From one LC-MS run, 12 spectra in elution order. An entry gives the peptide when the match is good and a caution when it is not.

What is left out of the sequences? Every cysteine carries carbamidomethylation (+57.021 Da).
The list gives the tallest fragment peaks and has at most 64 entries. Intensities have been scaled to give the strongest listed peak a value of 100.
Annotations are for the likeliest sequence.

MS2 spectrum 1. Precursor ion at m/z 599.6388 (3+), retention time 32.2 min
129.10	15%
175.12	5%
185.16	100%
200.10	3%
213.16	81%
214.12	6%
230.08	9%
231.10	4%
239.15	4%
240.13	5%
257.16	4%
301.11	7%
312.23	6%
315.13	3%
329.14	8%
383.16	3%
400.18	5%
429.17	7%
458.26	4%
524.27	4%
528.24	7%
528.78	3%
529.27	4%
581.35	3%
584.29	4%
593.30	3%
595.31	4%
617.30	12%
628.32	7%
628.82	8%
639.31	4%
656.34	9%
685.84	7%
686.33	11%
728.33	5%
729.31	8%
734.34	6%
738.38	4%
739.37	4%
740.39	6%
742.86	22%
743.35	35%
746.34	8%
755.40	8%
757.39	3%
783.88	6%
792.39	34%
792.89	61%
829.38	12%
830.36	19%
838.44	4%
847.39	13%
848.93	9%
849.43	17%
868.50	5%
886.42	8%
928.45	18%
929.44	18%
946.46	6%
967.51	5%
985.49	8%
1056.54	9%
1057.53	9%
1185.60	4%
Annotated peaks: no assignments
Best candidate: not identified

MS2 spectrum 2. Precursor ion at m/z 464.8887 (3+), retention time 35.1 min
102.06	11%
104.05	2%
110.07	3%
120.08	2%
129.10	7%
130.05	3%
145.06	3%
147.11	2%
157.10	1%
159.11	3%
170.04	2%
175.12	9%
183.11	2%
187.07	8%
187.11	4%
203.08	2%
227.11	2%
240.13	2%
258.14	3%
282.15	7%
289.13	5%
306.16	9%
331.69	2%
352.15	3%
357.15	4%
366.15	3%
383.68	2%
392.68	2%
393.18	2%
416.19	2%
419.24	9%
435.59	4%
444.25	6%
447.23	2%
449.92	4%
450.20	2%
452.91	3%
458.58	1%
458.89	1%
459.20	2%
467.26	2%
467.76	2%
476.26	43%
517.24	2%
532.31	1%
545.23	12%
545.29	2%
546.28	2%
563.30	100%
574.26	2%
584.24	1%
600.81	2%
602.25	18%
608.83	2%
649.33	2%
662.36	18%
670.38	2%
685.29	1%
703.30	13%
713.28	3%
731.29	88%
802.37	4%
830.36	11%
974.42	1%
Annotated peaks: {"y1 +R": 175.12, "y2 +M": 306.16, "y3 +L": 419.24, "y4 +G": 476.26, "y5 +S": 563.30, "y5++": 282.15, "y6 +V": 662.36, "y6++": 331.69, "b4": 416.19, "b5 +E": 545.23, "b6 +G": 602.25, "b7 +E": 731.29, "b7++": 366.15, "b8 +V": 830.36, "b10 +SG": 974.42, "y2-NH3": 289.13, "y5-H2O": 545.29, "b2-NH3": 227.11, "b6-H2O": 584.24, "b7-H2O": 713.28, "b7-H2O++": 357.15, "b9-H2O++": 450.20, "a5": 517.24, "a6": 574.26, "a7": 703.30, "a8": 802.37, "precursor-H2O+++": 458.89, "internal-SG": 145.06, "internal-VS-CO": 159.11, "internal-GE": 187.07, "internal-VS": 187.11, "internal-SGL-H2O": 240.13, "internal-SGL": 258.14, "Imm-E": 102.06, "Imm-M": 104.05}
Best candidate: SRS(+27.99)GEGEVSGLMR
Certainty: possible
Competing matches: (+27.99)-SRSGEGEVSGLMR, unlikely; S(+27.99)RSGEGEVSGLMR, unlikely
Same sequence; the site is what is uncertain.
Protein: Transcription intermediary factor 1-beta (TRIM28, Q13263)

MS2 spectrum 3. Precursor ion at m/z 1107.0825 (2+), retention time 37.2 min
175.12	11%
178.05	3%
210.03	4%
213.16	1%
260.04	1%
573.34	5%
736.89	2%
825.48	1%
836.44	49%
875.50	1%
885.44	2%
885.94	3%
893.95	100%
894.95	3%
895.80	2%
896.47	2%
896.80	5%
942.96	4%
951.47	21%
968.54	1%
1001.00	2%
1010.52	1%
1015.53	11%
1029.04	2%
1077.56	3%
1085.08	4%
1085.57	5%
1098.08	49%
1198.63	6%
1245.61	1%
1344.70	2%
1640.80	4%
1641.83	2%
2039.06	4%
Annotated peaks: {"y1 +R": 175.12, "y4 +RLE": 573.34, "y8": 1015.53, "y10 +TE": 1245.61, "y12++ +KV": 736.89, "y14++ +AQ": 836.44, "y15++ +D": 893.95, "y16++ +N(+0.98)": 951.47, "y17++ +V": 1001.00, "b2 +VL": 213.16, "b9": 968.54, "b11 +TE": 1198.63, "b15": 1640.80, "b18 +RLE": 2039.06, "y15-NH3++": 885.44, "y16-NH3++": 942.96, "precursor-H2O++": 1098.08, "y15-NH3++ iso1": 885.94}
Best candidate: VLVN(+0.98)DAQKVTEGQQERLER
Certainty: confident
Precursor mass error: +2.6 ppm
Protein: Transcription intermediary factor 1-beta (TRIM28, Q13263)

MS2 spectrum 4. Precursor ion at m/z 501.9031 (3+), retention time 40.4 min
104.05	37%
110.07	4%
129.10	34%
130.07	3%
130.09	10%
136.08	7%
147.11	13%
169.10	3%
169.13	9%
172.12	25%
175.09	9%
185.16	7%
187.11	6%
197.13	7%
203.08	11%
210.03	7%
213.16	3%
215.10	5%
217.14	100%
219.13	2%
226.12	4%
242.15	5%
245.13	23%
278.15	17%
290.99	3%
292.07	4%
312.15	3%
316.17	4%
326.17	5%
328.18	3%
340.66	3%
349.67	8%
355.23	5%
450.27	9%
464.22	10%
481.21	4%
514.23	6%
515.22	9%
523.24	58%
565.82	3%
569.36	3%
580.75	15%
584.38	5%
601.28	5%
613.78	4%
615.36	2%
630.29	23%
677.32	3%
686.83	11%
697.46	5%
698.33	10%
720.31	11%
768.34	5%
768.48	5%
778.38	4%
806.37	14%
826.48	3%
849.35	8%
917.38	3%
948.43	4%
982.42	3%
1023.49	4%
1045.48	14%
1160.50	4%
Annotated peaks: {"y1 +K": 147.11, "y2 +M": 278.15, "y4 +GE": 464.22, "y5 +H": 601.28, "y6 +P": 698.33, "y6++": 349.67, "y7 +E(+21.98)": 849.35, "y8 +V": 948.43, "y9 +P": 1045.48, "y9++": 523.24, "y10 +D": 1160.50, "y10++": 580.75, "y11++ +V": 630.29, "y12++ +I": 686.83, "b2 +MI": 245.13, "b7": 806.37, "b11++": 613.78, "y1-H2O": 129.10, "y1-NH3": 130.09, "y6-H2O++": 340.66, "y9-H2O++": 514.23, "a2": 217.14, "a7": 778.38, "internal-PV-CO": 169.13, "internal-IV-CO": 185.16, "internal-VD-CO": 187.11, "internal-PV": 197.13, "internal-IV": 213.16, "internal-VD": 215.10, "internal-VDP": 312.15, "internal-IVD": 328.18, "Imm-M": 104.05, "Imm-H": 110.07}
Best candidate: MIVDPVEPHGEMK and a sodium ion in place of a proton (+21.982 Da), position not fixed by the fragments
Certainty: probable
Protein: Transcription intermediary factor 1-beta (TRIM28, Q13263)

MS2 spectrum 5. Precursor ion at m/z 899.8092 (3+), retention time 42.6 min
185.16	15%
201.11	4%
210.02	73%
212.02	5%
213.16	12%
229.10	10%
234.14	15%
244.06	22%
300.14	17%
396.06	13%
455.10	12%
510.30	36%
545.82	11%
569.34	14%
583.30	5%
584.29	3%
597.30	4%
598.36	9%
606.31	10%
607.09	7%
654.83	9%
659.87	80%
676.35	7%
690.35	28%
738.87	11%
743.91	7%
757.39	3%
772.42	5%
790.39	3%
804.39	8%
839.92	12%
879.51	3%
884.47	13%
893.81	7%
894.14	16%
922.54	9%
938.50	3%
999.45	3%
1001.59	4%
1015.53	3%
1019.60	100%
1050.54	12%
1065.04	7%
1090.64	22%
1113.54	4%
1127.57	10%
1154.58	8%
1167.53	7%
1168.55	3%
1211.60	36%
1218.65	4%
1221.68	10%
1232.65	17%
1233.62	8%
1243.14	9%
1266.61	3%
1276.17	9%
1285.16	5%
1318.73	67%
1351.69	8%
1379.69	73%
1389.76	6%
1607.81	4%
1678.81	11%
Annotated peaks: {"y2 +SK": 234.14, "y6": 598.36, "y9 +PRA": 922.54, "y10 +P": 1019.60, "y10++": 510.30, "y11 +A": 1090.64, "y11++": 545.82, "y12 +M": 1221.68, "y13 +P": 1318.73, "y13++": 659.87, "y14 +A": 1389.76, "y15++ +P": 743.91, "y16++ +G": 772.42, "y22++": 1065.04, "y25++ +AER": 1243.14, "b2 +IV": 213.16, "b5 +AER": 569.34, "b9": 938.50, "b11 +S(+27.99)T": 1154.58, "b12 +G": 1211.60, "b12++": 606.31, "b13++ +P": 654.83, "b14 +A": 1379.69, "b14++": 690.35, "b15++ +P": 738.87, "b16++ +M": 804.39, "b17 +A": 1678.81, "b17++": 839.92, "b21++": 1050.54, "b23++ +PG": 1127.57, "b25++ +PL": 1232.65, "b26++ +S": 1276.17, "y10-H2O": 1001.59, "b12-H2O++": 597.30, "a2": 185.16, "a14": 1351.69, "precursor-H2O+++": 893.81, "precursor-NH3+++": 894.14, "internal-PM-CO": 201.11, "internal-PM": 229.10, "internal-APM": 300.14}
Best candidate: IVAERPGTNS(+27.99)TGPAPMAPPRAPGPLSK
Certainty: possible
Competing matches: IVAERPGTNST(+27.99)GPAPMAPPRAPGPLSK, possible
Same sequence; the site is what is uncertain.
Protein: Transcription intermediary factor 1-beta (TRIM28, Q13263)

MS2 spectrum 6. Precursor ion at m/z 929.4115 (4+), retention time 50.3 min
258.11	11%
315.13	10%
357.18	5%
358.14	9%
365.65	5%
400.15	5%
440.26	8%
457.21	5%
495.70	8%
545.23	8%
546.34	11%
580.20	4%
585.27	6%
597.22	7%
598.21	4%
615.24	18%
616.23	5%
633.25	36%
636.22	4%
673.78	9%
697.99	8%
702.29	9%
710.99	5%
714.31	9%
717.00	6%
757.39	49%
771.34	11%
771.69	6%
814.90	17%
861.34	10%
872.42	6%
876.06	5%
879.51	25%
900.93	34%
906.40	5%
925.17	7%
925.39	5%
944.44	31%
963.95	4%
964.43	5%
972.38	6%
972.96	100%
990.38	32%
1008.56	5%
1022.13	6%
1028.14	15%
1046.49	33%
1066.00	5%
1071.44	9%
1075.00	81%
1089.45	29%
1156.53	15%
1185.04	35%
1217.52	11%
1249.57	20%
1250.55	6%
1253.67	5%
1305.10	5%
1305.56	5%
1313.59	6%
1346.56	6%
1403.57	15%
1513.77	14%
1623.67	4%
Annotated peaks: {"y5": 546.34, "y8 +PHV": 879.51, "y8++": 440.26, "y9 +E": 1008.56, "y12 +SSA": 1253.67, "y14 +PY": 1513.77, "y14++": 757.39, "y15++ +D": 814.90, "y16++ +D": 872.42, "y17++ +G": 900.93, "y18++ +S": 944.44, "y19++ +G": 972.96, "y20++ +F": 1046.49, "y20+++": 697.99, "y21++ +G": 1075.00, "y21+++": 717.00, "y22++ +Y": 1156.53, "y23++ +G": 1185.04, "y24++ +E": 1249.57, "y25++ +Q": 1313.59, "y25+++": 876.06, "y29+++": 1028.14, "b7": 633.25, "b9 +PM": 861.34, "b10 +E": 990.38, "b11 +V": 1089.45, "b12 +Q": 1217.52, "b13 +E": 1346.56, "b14 +G": 1403.57, "b16 +YG": 1623.67, "y19-H2O++": 963.95, "y19-NH3++": 964.43, "y21-H2O++": 1066.00, "b5-H2O": 400.15, "b7-H2O": 615.24, "b10-H2O": 972.38, "b11-H2O": 1071.44, "internal-QE": 258.11, "internal-QEG": 315.13, "internal-EVQ": 357.18, "internal-PME": 358.14, "internal-PMEV": 457.21, "internal-PMEVQ": 585.27, "internal-PMEVQE": 714.31}
Best candidate: Q(+0.98)GSGSSQPMEVQEGYGFGSGDDPYSSAEPHVSGVKR
Certainty: possible
Competing matches: QGSGSSQ(+0.98)PMEVQEGYGFGSGDDPYSSAEPHVSGVKR, unlikely
Same sequence; the site is what is uncertain.
Protein: Transcription intermediary factor 1-beta (TRIM28, Q13263)

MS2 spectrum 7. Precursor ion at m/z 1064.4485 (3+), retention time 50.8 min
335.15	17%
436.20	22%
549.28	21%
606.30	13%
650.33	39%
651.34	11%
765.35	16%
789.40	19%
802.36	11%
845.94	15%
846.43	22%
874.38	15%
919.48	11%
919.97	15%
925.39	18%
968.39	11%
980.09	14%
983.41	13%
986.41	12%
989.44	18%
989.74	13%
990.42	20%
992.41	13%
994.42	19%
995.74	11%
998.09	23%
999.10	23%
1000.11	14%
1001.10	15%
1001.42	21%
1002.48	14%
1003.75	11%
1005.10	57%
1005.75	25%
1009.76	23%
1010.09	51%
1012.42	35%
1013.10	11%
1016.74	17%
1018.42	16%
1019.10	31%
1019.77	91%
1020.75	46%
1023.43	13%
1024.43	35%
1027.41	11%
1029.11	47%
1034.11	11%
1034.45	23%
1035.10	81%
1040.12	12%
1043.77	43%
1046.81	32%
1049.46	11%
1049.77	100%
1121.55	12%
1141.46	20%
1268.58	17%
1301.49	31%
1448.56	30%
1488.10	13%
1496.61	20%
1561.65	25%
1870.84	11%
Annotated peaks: {"y2 +CR": 335.15, "y3 +T": 436.20, "y4 +L": 549.28, "y5 +T": 650.33, "y6 +D": 765.35, "y7 +C": 925.39, "y8 +S": 1012.42, "y9 +E": 1141.46, "y10 +C": 1301.49, "y11 +F": 1448.56, "y12 +L": 1561.65, "y15 +PLV": 1870.84, "b7": 874.38, "b8 +K": 1002.48}
Best candidate: TVYCNVHKHEPLVLFCESCDTLTCR, carrying an iron(III) ion in place of three protons (+52.911 Da) at an undetermined site
Certainty: probable
Protein: Transcription intermediary factor 1-beta (TRIM28, Q13263)

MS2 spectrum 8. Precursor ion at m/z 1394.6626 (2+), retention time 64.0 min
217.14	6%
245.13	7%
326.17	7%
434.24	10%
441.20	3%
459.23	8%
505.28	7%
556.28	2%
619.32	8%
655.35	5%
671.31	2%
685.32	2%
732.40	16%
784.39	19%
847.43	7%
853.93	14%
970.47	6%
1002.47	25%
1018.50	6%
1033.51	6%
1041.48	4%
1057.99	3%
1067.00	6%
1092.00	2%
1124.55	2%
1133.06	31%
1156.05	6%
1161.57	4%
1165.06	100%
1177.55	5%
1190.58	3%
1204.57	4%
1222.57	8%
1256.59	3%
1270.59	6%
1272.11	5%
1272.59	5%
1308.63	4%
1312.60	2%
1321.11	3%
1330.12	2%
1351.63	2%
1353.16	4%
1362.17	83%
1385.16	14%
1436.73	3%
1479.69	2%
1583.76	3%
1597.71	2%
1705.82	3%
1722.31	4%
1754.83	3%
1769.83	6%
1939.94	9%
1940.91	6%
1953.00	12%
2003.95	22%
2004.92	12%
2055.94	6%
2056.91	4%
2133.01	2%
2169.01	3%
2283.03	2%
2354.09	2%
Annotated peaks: {"y3 +WTK": 434.24, "y4 +A": 505.28, "y5 +N": 619.32, "y6 +L": 732.40, "y7 +D": 847.43, "y8 +W": 1033.51, "y9 +Q": 1161.57, "y10 +F": 1308.63, "y11 +K": 1436.73, "y12 +M(+15.99)": 1583.76, "y14 +GE": 1769.83, "y16 +PH": 2003.95, "y16++": 1002.47, "y17 +E": 2133.01, "y17++": 1067.00, "y19++ +PV": 1165.06, "y20++ +D": 1222.57, "y21++ +V": 1272.11, "b2 +MI": 245.13, "b4 +VD": 459.23, "b5 +P": 556.28, "b6 +V": 655.35, "b7 +E": 784.39, "b9 +PH": 1018.50, "b11 +GE": 1204.57, "b13 +M(+15.99)K": 1479.69, "b15 +FQ": 1754.83, "b16 +W": 1940.91, "b17 +D": 2055.94, "b18 +L": 2169.01, "b19 +N": 2283.03, "b20 +A": 2354.09, "b20++": 1177.55, "b21++ +W": 1270.59, "b22++ +T": 1321.11, "y14-CH4SO": 1705.82, "y16-CH4SO": 1939.94, "y16-CH4SO++": 970.47, "y17-H2O++": 1057.99, "y19-CH4SO++": 1133.06, "y19-H2O++": 1156.05, "y20-CH4SO++": 1190.58, "b22-NH3++": 1312.60, "a2": 217.14, "precursor-CH4SO++": 1362.17, "precursor-H2O++": 1385.16, "internal-PVE": 326.17, "internal-DPVE": 441.20}
Best candidate: MIVDPVEPHGEM(+15.99)KFQWDLNAWTK via the M+1 peak
Certainty: confident
Protein: Transcription intermediary factor 1-beta (TRIM28, Q13263)

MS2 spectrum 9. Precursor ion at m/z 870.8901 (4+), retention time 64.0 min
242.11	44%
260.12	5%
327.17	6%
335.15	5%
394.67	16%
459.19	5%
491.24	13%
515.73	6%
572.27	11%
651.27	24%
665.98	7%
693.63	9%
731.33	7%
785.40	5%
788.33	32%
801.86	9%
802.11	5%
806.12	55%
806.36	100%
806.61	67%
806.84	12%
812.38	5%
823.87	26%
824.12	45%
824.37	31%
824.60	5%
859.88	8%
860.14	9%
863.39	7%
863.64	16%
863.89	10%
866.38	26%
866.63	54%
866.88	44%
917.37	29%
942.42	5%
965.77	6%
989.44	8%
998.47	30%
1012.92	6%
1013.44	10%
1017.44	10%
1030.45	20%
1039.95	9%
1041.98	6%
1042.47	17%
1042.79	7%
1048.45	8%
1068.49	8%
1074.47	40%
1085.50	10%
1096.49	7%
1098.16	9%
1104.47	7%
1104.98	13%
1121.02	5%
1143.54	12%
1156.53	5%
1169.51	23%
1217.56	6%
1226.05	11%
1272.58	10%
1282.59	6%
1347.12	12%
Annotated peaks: no assignments
Best candidate: no confident match

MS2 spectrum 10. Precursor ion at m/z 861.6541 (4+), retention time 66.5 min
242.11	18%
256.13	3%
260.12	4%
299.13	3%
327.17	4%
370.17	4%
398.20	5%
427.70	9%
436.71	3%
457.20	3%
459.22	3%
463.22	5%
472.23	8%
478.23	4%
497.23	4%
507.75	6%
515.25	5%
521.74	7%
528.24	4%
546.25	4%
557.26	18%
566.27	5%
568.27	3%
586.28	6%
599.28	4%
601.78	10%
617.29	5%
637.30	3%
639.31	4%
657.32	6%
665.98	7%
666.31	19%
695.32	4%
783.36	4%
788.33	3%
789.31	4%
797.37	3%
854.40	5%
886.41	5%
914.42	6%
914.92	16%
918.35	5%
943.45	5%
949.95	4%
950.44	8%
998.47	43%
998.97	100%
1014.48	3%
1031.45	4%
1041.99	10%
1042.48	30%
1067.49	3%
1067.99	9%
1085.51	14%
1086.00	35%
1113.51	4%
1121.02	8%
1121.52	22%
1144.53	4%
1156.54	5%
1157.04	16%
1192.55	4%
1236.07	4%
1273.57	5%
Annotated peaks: no assignments
Best candidate: no reliable match

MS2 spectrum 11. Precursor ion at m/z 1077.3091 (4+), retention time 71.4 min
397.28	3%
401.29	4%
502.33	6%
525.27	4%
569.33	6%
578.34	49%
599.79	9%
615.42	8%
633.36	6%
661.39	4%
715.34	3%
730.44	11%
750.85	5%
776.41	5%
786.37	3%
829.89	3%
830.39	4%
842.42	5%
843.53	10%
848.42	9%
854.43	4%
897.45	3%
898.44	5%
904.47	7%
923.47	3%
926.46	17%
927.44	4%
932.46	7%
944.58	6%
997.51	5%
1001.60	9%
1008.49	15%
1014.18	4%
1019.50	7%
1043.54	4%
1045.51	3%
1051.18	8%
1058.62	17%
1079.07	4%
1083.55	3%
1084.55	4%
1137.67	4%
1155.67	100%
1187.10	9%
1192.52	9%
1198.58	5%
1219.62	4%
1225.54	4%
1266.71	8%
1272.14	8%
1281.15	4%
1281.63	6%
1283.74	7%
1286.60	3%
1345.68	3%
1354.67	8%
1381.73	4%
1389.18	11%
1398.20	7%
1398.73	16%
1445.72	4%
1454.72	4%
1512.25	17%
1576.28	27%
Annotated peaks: {"y3 +LIR": 401.29, "y4 +T": 502.33, "y5 +L": 615.42, "y6 +D": 730.44, "y7 +L": 843.53, "y8 +T": 944.58, "y9 +G": 1001.60, "y10 +G": 1058.62, "y11 +P": 1155.67, "y11++": 578.34, "y12 +Q": 1283.74, "b4": 397.28, "b9": 1083.55, "b17++": 1043.54, "b18++ +A": 1079.07, "b20++ +TD": 1187.10, "b22++ +ST": 1281.15, "b22+++": 854.43, "b23++ +F": 1354.67, "b24++ +S": 1398.20, "b24+++": 932.46, "b25++ +L": 1454.72, "b26++ +D": 1512.25, "b26+++": 1008.49, "b27++ +Q": 1576.28, "b27+++": 1051.18, "y11-H2O": 1137.67, "y11-H2O++": 569.33, "y12-NH3": 1266.71, "y12-H2O++": 633.36, "y13-NH3": 1381.73, "b22-H2O++": 1272.14, "b23-H2O++": 1345.68, "b24-H2O++": 1389.18, "b25-H2O++": 1445.72, "b9 iso1": 1084.55}
Best candidate: VLLALFCHEPCRPLHQ(+0.98)LATDSTFSLDQPGGTLDLTLIR
Certainty: likely
Competing matches: VLLALFCHEPCR(+0.98)PLHQLATDSTFSLDQPGGTLDLTLIR, unlikely
Same sequence; the site is what is uncertain.

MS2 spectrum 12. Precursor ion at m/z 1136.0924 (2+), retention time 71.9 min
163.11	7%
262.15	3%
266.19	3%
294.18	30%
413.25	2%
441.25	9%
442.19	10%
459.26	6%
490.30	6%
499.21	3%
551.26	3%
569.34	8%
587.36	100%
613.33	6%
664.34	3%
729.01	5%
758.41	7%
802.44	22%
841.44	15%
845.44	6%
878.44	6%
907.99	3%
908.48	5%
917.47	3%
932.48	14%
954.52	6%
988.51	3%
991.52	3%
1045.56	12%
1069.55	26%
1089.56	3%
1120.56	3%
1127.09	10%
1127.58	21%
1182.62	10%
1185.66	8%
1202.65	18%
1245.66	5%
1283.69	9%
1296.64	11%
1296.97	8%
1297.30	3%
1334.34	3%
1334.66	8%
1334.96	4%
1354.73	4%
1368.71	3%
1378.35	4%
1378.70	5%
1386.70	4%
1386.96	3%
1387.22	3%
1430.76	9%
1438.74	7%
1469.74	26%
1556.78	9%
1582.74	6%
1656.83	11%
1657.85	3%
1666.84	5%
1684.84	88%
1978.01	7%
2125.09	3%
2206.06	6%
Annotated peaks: {"y2 +FK": 294.18, "y4 +PV": 490.30, "y5 +P": 587.36, "y7 +SQ": 802.44, "y8 +D": 917.47, "y9 +A": 988.51, "y10 +T": 1089.56, "y11 +L": 1202.65, "y13 +LD": 1430.76, "y16++ +RLD": 907.99, "b5": 613.33, "b7 +LD": 841.44, "b8 +L": 954.52, "b9 +D": 1069.55, "b10 +L": 1182.62, "b11 +T": 1283.69, "b12 +A": 1354.73, "b13 +D": 1469.74, "b14 +S": 1556.78, "b15 +Q": 1684.84, "b18 +PPV": 1978.01, "b19 +F": 2125.09, "b15-H2O": 1666.84, "precursor-H2O++": 1127.09, "precursor-NH3++": 1127.58, "internal-PPVF": 441.25}
Best candidate: VS(+27.99)LERLDLDLTADSQPPVFK
Certainty: possible
Competing matches: (+27.99)-VSLERLDLDLTADSQPPVFK, unlikely
Same sequence; the site is what is uncertain.
Protein: Transcription intermediary factor 1-beta (TRIM28, Q13263)

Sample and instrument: Biological source: Homo sapiens. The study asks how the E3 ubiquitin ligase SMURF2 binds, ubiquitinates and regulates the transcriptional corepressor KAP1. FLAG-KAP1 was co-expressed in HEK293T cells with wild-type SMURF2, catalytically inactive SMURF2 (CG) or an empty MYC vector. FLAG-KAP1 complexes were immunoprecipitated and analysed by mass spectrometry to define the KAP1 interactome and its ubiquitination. Recorded for this sample: strain: HEK293T; material: cells; genotype: FLAG-KAP1 overexpression. The protein sample was treated with trypsin for digestion. Instrument used: Q Exactive. Fragmentation used: HCD.